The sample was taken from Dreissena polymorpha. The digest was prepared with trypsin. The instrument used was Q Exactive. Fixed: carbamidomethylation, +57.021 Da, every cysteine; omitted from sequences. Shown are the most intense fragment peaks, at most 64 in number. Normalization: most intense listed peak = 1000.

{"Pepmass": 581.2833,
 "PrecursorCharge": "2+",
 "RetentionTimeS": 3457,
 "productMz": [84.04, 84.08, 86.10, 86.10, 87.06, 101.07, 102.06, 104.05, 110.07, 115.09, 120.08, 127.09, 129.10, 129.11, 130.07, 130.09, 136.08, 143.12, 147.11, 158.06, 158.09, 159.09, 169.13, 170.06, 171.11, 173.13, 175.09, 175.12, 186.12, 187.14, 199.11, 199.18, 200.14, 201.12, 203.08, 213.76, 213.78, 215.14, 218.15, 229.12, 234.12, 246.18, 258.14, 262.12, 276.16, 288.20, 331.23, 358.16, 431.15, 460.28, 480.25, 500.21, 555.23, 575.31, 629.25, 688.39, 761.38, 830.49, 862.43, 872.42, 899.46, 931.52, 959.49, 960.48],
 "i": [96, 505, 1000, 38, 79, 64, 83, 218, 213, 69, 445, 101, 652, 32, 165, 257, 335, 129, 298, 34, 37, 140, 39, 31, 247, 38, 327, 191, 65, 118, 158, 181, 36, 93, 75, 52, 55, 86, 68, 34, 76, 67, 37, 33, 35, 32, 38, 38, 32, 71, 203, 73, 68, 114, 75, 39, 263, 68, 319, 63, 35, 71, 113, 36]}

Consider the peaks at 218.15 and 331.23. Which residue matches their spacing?
A gap of 113.08 fits leucine or isoleucine (L/I), residue mass 113.08.

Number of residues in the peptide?
Peptide length = 10 residues.

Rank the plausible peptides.
MAPTWDELAK (0.99)

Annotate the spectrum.
E-H2O immonium at 84.04 | K-NH3 immonium at 84.08 | L/I immonium at 86.10 | E immonium at 102.06 | M immonium at 104.05 | y1-H2O at 129.10 | y1-NH3 at 130.09 | y1 at 147.11 | W immonium at 159.09 | internal PT-CO at 171.11 | a2 at 175.09 | internal PT at 199.11 | y2-H2O at 200.14 | y2-NH3 at 201.12 | b2 at 203.08 | y2 at 218.15 | y3 at 331.23 | internal DEL at 358.16 | internal WDE at 431.15 | y4 at 460.28 | y8++ at 480.25 | internal PTWD at 500.21 | y5 at 575.31 | y6 at 761.38 | y7 at 862.43 | y8 at 959.49

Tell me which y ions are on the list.
y1, y2, y3, y4, y5, y6, y7 and y8.

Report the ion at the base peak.
The peak at m/z 86.10 comes from L/I immonium, that is, the immonium ion of leucine or isoleucine.